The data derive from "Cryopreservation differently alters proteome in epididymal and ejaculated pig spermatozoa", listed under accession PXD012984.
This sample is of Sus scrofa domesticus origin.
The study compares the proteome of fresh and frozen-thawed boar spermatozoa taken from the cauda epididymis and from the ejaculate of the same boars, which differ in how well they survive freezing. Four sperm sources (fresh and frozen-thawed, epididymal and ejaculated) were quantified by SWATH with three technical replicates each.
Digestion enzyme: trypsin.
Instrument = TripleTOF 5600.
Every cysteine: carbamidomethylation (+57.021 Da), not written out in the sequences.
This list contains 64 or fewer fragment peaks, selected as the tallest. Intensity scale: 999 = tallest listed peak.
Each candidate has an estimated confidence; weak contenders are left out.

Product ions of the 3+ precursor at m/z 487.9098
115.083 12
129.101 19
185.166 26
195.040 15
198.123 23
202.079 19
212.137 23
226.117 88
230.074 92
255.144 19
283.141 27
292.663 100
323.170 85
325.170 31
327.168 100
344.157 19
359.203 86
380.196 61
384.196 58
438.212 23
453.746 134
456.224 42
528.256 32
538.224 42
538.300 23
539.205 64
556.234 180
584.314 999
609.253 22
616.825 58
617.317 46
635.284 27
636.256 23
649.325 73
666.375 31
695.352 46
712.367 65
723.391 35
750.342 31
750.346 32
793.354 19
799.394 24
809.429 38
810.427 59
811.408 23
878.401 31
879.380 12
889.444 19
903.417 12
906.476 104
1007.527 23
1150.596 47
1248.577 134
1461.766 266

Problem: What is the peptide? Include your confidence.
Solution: DNPQTPPQPQSPR (prob. 99%)

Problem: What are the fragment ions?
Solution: 359.203 y3 +SPR | 584.314 y5 +PQ | 292.663 y5++ | 712.367 y6 +Q | 809.429 y7 +P | 906.476 y8 +P | 453.746 y8++ | 1007.527 y9 +T | 616.825 y11++ +PQ | 230.074 b2 +DN | 556.234 b5 +PQT | 750.342 b7 +PP | 878.401 b8 +Q | 255.144 y2-NH3 | 695.352 y6-NH3 | 889.444 y8-NH3 | 538.224 b5-H2O | 539.205 b5-NH3 | 635.284 b6-H2O | 636.256 b6-NH3 | 202.079 a2 | 198.123 int. PQ-CO | 226.117 int. PQ | 323.170 int. PPQ | 327.168 int. PQT

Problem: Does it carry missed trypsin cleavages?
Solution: No missed cleavages.

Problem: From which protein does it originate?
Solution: Mitochondrial associated cysteine-rich protein (SMCP, Q5S233), residues 77 to 89.

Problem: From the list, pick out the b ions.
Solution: b2, b5, b7 and b8.